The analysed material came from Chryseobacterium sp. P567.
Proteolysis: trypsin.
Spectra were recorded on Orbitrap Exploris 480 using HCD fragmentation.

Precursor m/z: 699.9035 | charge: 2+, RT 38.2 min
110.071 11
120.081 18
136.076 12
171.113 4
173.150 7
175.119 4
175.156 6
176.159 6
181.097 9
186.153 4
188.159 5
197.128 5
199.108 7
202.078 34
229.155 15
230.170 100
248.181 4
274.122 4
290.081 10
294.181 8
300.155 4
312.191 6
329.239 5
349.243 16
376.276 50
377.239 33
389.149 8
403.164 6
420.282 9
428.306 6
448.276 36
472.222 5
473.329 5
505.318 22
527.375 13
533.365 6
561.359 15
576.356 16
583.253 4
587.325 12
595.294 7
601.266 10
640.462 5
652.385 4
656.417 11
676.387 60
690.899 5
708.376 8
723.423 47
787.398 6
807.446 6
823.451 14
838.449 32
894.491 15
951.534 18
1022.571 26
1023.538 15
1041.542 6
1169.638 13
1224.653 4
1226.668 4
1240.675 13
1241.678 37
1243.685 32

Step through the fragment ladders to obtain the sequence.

The precursor's neutral mass is 1397.792 Da, given m/z 699.9035 and charge 2+.

y ladder, read from the C-terminal end, beginning with water plus a proton (19.018):
y1 376.276: +357.258 = K(+229.16)
y2 505.318: +129.042 = E
y3 576.356: +71.038 = A
y4 723.423: +147.067 = F
y5 838.449: +115.026 = D
y6 951.534: +113.085 = L/I
y7 1022.571: +71.037 = A
Subtracting the last y ion from MH+: 376.23 = F with the terminal +229.16

Here is the b series, read from the N-terminus and starting from a proton (1.007):
b1 377.239: +376.232 = F with the terminal +229.16
b2 448.276: +71.037 = A
b3 561.359: +113.083 = L/I
b4 676.387: +115.028 = D
b5 823.451: +147.064 = F
b6 894.491: +71.040 = A
b7 1023.538: +129.047 = E
Between the last b ion and the whole peptide (MH+ - H2O): 357.25 = K(+229.16)

Peptide matched to the spectrum: (tmt)-FAIDFAEK(tmt), computed mass 1397.796 Da. These steps cannot tell L from I.

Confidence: 0.99
What each peak is: 376.28 (y1), 505.32 (y2), 576.36 (y3), 723.42 (y4), 838.45 (y5), 951.53 (y6), 1022.57 (y7), 377.24 (b1), 448.28 (b2), 561.36 (b3), 676.39 (b4), 823.45 (b5), 894.49 (b6), 1023.54 (b7), 349.24 (a1), 420.28 (a2), 533.37 (a3), 690.90 (p-H2O++), 300.16 (AID internal), 120.08 (imm. F), 230.17 (tag ion)